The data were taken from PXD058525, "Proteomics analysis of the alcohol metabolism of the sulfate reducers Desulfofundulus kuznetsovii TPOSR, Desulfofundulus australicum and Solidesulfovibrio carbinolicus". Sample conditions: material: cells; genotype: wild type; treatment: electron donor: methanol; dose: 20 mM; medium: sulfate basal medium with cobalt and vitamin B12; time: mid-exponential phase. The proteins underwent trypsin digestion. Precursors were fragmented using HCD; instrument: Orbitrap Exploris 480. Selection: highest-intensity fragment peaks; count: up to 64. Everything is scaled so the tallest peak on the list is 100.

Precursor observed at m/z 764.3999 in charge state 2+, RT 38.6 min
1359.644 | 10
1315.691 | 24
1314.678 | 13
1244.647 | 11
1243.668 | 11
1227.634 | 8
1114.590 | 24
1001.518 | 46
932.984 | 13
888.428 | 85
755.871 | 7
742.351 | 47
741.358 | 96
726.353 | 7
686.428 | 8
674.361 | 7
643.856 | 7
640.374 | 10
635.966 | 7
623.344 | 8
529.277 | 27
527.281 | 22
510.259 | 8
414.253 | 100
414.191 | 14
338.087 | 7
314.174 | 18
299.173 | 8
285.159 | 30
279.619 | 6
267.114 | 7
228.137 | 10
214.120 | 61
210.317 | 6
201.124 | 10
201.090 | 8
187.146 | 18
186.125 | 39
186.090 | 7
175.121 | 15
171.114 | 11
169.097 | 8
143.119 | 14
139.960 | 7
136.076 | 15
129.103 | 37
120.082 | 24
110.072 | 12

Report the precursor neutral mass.
By the relation M = (m/z − 1.00728) × 2, M is 1526.785 Da.

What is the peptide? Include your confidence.
NVAELLFPDDPAAR
Estimated confidence: almost certain

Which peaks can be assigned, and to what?
175.121 y1, 414.253 y4, 529.277 y5, 741.358 y7, 888.428 y8, 1001.518 y9, 1114.590 y10, 1314.678 y12, 214.120 b2, 285.159 b3, 527.281 b5, 640.374 b6, 510.259 b5-NH3, 623.344 b6-NH3, 186.125 a2, 755.871 parent-NH3^2, 143.119 internal VA-CO, 169.097 internal PA, 171.114 internal VA, 201.090 internal AE, 314.174 internal AEL, 120.082 imm F

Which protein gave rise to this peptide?
histidine kinase (C3Y92_13130, A0A4P6HLQ6, Solidesulfovibrio carbinolicus), residues 625 to 638.

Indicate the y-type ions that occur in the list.
y1, y4, y5, y7, y8, y9, y10 and y12.

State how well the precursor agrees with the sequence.
Expected m/z 764.3937; deviation +8.1 ppm.

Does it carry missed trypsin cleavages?
There are none.